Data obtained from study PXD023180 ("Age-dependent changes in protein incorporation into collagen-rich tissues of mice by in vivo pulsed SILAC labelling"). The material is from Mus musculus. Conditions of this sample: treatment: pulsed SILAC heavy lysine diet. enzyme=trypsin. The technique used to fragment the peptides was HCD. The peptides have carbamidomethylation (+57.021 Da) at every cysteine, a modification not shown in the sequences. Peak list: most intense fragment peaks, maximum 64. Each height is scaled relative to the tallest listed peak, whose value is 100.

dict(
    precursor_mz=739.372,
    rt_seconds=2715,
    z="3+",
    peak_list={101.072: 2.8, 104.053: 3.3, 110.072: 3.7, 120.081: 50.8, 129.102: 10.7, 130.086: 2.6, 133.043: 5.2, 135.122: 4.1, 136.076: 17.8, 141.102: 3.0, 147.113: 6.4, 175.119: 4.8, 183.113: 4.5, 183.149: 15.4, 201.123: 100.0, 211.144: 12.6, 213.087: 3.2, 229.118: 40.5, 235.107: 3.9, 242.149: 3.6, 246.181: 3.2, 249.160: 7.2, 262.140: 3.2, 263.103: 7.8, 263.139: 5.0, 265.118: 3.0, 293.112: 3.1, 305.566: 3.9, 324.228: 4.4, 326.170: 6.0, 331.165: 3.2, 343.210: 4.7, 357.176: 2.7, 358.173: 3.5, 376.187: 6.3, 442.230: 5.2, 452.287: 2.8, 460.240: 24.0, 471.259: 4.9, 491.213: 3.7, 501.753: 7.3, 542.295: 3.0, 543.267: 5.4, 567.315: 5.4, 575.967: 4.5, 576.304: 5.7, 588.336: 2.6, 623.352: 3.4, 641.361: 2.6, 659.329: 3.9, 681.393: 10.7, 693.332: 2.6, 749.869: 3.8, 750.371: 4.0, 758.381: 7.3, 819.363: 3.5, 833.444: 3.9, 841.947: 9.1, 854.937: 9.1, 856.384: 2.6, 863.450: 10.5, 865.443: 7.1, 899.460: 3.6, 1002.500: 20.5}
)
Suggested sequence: DLFDPIIQDR[Deamidated]HGGYKPTDK [almost certain]
PTMs: citrullination on R10
Backbone bonds with an ion: 10 of 18
Protein: Creatine kinase M-type (Ckm, P07310)
Position in protein: 87-105
Organism: Mus musculus
Stretches of unproven order: D1-L2, P5-I6, I7-R10, G12-Y14, P16-T17
Peak annotations: immonium Q 101.07; immonium H 110.07; immonium F 120.08; y1-H2O 129.10; y1-NH3 130.09; immonium Y 136.08; y1 147.11; int. PI-CO 183.15; a2 201.12; int. PI 211.14; int. DP 213.09; b2 229.12; int. FD-CO 235.11; int. IQ 242.15; y2 262.14; int. FD 263.10; int. PII 324.23; int. DPI 326.17; int. IQD 357.18; b3-H2O 358.17; b3 376.19; y4-H2O 442.23; int. PIIQ 452.29; y4 460.24; b4 491.21; y9^2 501.75; int. PIIQD 567.32; y5 588.34; y12-NH3^2 693.33; y13-NH3^2 749.87; y13-NH3^2 13C 750.37; y13^2 758.38; y15-NH3^2 854.94; y15^2 863.45; y8 865.44; y9 1002.50